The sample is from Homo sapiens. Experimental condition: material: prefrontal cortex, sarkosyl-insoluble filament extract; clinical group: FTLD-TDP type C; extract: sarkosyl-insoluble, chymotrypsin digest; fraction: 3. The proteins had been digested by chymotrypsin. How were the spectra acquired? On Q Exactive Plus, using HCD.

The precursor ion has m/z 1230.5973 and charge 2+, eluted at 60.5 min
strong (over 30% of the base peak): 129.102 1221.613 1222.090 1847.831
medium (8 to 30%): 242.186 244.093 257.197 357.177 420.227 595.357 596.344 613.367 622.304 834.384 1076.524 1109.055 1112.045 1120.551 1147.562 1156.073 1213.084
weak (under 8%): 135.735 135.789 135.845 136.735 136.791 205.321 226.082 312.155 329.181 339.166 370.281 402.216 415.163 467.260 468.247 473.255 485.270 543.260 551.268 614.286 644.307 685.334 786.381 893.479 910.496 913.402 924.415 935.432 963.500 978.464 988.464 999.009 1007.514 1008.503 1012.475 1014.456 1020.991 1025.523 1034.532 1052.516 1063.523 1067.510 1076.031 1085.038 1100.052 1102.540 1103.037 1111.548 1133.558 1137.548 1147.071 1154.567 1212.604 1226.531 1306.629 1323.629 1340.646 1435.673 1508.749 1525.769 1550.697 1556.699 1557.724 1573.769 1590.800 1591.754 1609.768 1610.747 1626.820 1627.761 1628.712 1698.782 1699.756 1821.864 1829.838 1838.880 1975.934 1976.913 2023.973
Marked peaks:
226.08,b2-18
242.19,int IK
244.09,b2
257.20,int KK
329.18,a3
339.17,b3-18
357.18,b3
370.28,int IKK
402.22,y4-18
415.16,int PDAM
420.23,y4
467.26,b4-18
468.25,b4-17
485.27,b4
543.26,int PDAMK
551.27,y5
595.36,b5-18
596.34,b5-17
613.37,b5
622.30,y6
834.38,y8
893.48,b8-17
910.50,b8
924.42,y17^2+
935.43,y9
988.46,y18^2+
1007.51,b9-18
1008.50,b9-17
1012.48,b18-17^2+
1020.99,b18^2+
1025.52,b9
1052.52,y19^2+
1063.52,y10
1076.03,b19-18^2+
1076.52,b19-17^2+
1085.04,b19^2+
1100.05,y20-18^2+
1102.54,y11-18
1109.06,y20^2+
1111.55,b20-18^2+
1112.05,b20-17^2+
1120.55,y11
1137.55,b10-17
1147.07,b21-18^2+
1147.56,b21-17^2+
1154.57,b10
1156.07,b21^2+
1222.09,prec-17^2+
1306.63,y12
1323.63,b11-17
1340.65,b11
1435.67,y13
1508.75,b13-17
1525.77,b13
1550.70,y14
1626.82,b14
1821.86,b16-17
1838.88,b16
1847.83,y17
1975.93,y18
ID: QDIKKPAEDEWGKTPDAMKAAM
Match confidence: very high
Modifications: none; Elemental formula: C106H170N28O35S2; Calculated monoisotopic mass: 2459.1825 Da; Precursor error: -1.0 ppm; Cleavages seen: 16 of 21; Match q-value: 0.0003; Protein: Ferritin light chain (FTL, P02792); Position in protein: 80-101; Species: Homo sapiens; Precursor neutral mass: 2459.180 Da; Peptide ends: one end was not made by the enzyme; Stretches of unproven order: Q1-D2, P6-E8, P15-D16